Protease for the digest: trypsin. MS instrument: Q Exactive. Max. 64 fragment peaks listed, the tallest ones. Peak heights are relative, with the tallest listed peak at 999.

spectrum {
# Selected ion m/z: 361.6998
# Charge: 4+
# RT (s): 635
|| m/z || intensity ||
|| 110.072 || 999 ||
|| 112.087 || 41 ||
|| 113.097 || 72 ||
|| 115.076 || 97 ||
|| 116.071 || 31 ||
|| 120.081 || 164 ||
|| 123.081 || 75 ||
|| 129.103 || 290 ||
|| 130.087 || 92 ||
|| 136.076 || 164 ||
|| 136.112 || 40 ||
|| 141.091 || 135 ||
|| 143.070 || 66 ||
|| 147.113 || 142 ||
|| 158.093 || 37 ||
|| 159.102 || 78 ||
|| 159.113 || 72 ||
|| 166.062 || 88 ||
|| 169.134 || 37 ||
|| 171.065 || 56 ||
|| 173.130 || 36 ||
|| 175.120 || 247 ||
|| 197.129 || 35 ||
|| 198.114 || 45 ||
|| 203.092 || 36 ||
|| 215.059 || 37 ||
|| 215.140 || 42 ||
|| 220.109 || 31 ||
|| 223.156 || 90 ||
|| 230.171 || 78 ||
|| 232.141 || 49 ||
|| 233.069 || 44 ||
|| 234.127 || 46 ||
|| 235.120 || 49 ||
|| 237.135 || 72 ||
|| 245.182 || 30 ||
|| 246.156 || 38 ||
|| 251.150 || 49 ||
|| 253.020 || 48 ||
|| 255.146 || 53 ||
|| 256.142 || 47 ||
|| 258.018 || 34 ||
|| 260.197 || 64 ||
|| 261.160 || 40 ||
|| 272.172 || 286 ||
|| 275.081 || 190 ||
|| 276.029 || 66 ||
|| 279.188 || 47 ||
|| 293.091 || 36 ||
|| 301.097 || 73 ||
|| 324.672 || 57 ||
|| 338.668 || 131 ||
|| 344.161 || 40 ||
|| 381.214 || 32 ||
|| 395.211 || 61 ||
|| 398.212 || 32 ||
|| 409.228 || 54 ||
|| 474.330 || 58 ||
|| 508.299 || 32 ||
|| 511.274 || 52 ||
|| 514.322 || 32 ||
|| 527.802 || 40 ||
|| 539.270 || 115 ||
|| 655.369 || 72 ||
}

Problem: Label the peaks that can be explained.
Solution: [(110.07, "imm. H"), (112.09, "imm. R-NH3"), (120.08, "imm. F"), (158.09, "b3++"), (175.12, "y1"), (223.16, "internal HI-CO"), (235.12, "internal HP"), (237.14, "internal VH"), (251.15, "internal HI"), (255.15, "y2-NH3"), (261.16, "internal IF"), (272.17, "y2"), (338.67, "b6++"), (395.21, "b7++"), (409.23, "y3"), (508.30, "y4"), (511.27, "a5"), (539.27, "b5"), (655.37, "y5")]

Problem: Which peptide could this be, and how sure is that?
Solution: TRGSHHIFVHPR (99%)